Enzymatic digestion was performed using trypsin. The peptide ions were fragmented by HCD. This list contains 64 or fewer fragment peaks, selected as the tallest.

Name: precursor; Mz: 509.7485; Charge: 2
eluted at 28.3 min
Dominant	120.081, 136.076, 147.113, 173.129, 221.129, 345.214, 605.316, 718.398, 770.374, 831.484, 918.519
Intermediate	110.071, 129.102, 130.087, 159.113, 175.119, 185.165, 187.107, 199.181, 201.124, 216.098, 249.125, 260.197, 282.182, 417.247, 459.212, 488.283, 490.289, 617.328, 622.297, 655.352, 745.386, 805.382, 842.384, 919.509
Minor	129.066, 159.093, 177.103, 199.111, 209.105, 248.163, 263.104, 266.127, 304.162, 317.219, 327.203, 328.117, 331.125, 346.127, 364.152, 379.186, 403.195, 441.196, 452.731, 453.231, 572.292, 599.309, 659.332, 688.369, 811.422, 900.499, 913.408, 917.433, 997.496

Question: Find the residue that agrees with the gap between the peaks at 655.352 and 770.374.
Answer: The spacing comes out at 115.022. That corresponds to aspartate (D), residue mass 115.027.

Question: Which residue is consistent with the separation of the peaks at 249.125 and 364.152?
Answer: The residue matching the gap of 115.027 is aspartate (D), residue mass 115.027.

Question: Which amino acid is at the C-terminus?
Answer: Lysine [K].

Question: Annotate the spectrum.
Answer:
a2	221.129
y3	345.214
y1	147.113
y6	770.374
imm. Y	136.076
imm. F	120.081
y1-H2O	129.102
y1-NH3	130.087
b2	249.125
y5	655.352
b3	364.152
y3-H2O	327.203
y2	248.163
y7	917.433

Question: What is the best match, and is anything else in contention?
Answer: TFDFYPTK
Estimated probability: 99%

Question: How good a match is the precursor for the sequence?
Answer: The error is +1.7 ppm, given a calculated m/z of 509.7477.

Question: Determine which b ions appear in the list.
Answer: b2 and b3.